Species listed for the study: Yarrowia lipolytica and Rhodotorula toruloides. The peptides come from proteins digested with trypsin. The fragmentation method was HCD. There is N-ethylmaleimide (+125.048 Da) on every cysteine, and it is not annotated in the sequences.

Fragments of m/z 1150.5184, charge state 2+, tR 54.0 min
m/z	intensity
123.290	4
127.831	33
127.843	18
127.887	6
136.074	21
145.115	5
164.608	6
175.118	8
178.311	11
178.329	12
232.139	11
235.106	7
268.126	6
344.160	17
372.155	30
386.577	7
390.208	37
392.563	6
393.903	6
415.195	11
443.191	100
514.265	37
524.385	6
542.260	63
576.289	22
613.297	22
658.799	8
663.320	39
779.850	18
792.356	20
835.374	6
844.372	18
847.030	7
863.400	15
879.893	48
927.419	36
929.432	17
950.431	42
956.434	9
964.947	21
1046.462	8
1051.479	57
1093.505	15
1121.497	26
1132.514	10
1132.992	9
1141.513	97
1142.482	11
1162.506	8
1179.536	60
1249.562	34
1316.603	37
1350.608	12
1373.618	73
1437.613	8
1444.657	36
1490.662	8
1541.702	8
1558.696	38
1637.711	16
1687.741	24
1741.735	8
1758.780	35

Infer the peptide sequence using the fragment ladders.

For the precursor at m/z 1150.5184 in charge state 2+, the neutral mass is 2299.022 Da.

y fragments, read from the C-terminus, starting with one water and one proton (19.018):
y1 175.118: +156.100 = R
y2 232.139: +57.021 = G
y4 390.208: +158.069 = tentatively A + S, or G + T, order unknown
y5 576.289: +186.081 = W
y6 663.320: +87.031 = S
y7 792.356: +129.036 = E
y8 863.400: +71.044 = A
y9 950.431: +87.031 = S
y10 1051.479: +101.048 = T
y11 1179.536: +128.057 = Q
y12 1316.603: +137.067 = H
y13 1373.618: +57.015 = G
y14 1444.657: +71.039 = A
y15 1558.696: +114.039 = N
y16 1687.741: +129.045 = E
y17 1758.780: +71.039 = A
MH+ exceeds the last y ion by 541.25, corresponding to a gap, not read here

The b ladder begins at 1.007 (a proton) and is read from the N-terminus:
b 372.155: +371.148 = a gap, not read here
b 443.191: +71.036 = A
b 542.260: +99.069 = V
b 613.297: +71.037 = A
b 927.419: +314.122 = tentatively Q + W, order unknown
b 1121.497: +194.078 = tentatively G + H, order unknown
b 1249.562: +128.065 = Q
b 1350.608: +101.046 = T
b 1637.711: +287.103 = a gap, not read here

The steps fix {371.148}AVAENAGHQTSAESW{158.069}GR, where a mass stands for residues that they leave open.

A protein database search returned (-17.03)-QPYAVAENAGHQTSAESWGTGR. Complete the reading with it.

371.148 = (-17.03)-QPY (calculated 371.148)
158.069 = GT (calculated 158.069)
Peptide mass: 2299.025 Da (calculated).

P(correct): 99%
Ion assignments:
- imm(Y), 136.074
- y1, 175.118
- y2, 232.139
- YA internal, 235.106
- a3, 344.160
- b3, 372.155
- y4, 390.208
- a4, 415.195
- b4, 443.191
- a5, 514.265
- b5, 542.260
- y5, 576.289
- b6, 613.297
- y12²⁺, 658.799
- y6, 663.320
- y15²⁺, 779.850
- y7, 792.356
- y16-H2O²⁺, 835.374
- y16²⁺, 844.372
- y8, 863.400
- y17²⁺, 879.893
- b9, 927.419
- y18²⁺, 929.432
- y9, 950.431
- y19-NH3²⁺, 956.434
- y19²⁺, 964.947
- y10, 1051.479
- a11, 1093.505
- b11, 1121.497
- prec-H2O²⁺, 1141.513
- y11-NH3, 1162.506
- y11, 1179.536
- b12, 1249.562
- y12, 1316.603
- b13, 1350.608
- y13, 1373.618
- y14, 1444.657
- b15-H2O, 1490.662
- y15, 1558.696
- b16, 1637.711
- y16, 1687.741
- y17-NH3, 1741.735
- y17, 1758.780